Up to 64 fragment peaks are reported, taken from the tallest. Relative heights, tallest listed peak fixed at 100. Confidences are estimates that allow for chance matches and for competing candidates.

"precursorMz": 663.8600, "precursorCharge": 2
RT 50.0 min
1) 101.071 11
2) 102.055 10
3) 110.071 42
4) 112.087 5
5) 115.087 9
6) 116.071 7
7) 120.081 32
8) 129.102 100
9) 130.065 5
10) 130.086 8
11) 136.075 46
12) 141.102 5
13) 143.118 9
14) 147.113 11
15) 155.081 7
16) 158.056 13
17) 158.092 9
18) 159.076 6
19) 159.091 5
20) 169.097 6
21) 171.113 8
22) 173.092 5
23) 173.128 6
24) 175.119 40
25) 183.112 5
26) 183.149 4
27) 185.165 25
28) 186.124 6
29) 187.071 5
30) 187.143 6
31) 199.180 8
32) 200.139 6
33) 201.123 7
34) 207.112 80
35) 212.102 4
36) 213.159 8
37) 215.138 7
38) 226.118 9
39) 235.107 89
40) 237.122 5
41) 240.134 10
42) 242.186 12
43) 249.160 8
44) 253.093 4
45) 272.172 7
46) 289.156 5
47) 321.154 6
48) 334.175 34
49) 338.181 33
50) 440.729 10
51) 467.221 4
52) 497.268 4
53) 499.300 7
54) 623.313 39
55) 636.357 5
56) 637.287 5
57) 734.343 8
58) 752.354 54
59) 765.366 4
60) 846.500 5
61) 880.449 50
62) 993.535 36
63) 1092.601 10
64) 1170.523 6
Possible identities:
* SFVLKEGVEYR (90%)
Modified residues: none
Formula: C61H95N15O18
Precursor error: +5.6 ppm
Explained intensity: 63%
Bonds covered: 8 of 10
Protein: Rho GDP-dissociation inhibitor 1 (ARHGDIA, P52565)
Position in protein: 101-111
Species: Homo sapiens
Neutral mass: 1325.705 Da
Residues the ladder does not order: S1-F2, G7-V8
Peak labels: {"102.055": "imm E", "112.087": "imm R-NH3", "120.081": "imm F", "136.075": "imm Y", "158.092": "y1-NH3", "159.076": "int(EG-CO)", "175.119": "y1", "185.165": "int(VL-CO)", "187.071": "int(EG)", "207.112": "a2", "213.159": "int(VL)", "235.107": "b2", "242.186": "int(LK)", "321.154": "y2-NH3", "334.175": "b3", "338.181": "y2", "440.729": "y7++", "467.221": "y3", "497.268": "y8++", "623.313": "y5", "734.343": "y6-H2O", "752.354": "y6", "880.449": "y7", "993.535": "y8", "1092.601": "y9"}

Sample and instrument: The biological source of the sample is Homo sapiens. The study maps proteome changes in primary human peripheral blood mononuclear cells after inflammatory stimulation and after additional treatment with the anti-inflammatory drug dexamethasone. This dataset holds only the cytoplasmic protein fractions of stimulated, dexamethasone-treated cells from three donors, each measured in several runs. Sample details: material: peripheral blood mononuclear cells; treatment: inflammatory stimulation plus dexamethasone; extract: cytoplasmic proteins. Tandem mass spectra were obtained by HCD.